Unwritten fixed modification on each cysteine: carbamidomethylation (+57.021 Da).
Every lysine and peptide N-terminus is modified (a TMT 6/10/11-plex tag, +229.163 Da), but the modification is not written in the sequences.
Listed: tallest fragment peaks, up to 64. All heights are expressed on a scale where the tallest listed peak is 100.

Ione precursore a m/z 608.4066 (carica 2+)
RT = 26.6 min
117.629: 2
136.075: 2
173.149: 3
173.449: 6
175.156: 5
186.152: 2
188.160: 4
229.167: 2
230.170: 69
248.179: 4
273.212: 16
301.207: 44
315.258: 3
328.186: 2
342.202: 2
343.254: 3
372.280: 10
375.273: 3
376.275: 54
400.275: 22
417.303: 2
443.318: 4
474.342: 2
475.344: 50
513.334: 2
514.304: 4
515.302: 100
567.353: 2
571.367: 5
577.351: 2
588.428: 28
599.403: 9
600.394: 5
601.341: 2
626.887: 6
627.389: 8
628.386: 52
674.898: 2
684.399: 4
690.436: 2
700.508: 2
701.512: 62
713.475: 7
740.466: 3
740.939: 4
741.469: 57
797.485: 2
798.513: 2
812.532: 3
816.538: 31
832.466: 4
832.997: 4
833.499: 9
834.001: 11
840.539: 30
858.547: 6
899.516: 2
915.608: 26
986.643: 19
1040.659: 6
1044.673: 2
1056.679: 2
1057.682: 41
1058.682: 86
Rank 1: AVDLIVK
Certainty: favoured
Also possible: AVDILVK - outside chance
These differ only by I and L, which have the same mass.
Precursor neutral mass: 1214.799 Da
Peak annotations, taking the likeliest candidate:
y1	376.28
y2	475.34
y3	588.43
y4	701.51
y5	816.54
y6	915.61
b1	301.21
b2	400.28
b3	515.30
b4	628.39
b5	741.47
b6	840.54
a1	273.21
a2	372.28
a4	600.39
a5	713.48
p-H2O(2+)	599.40
int(VDL)	328.19
int(DLI)	342.20
whole tag	230.17

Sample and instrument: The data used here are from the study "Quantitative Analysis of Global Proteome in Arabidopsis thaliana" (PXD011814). organism=Arabidopsis thaliana. Experimental condition: material: seedling. Protein cleavage by trypsin. Spectra from Q Exactive, fragmentation method HCD.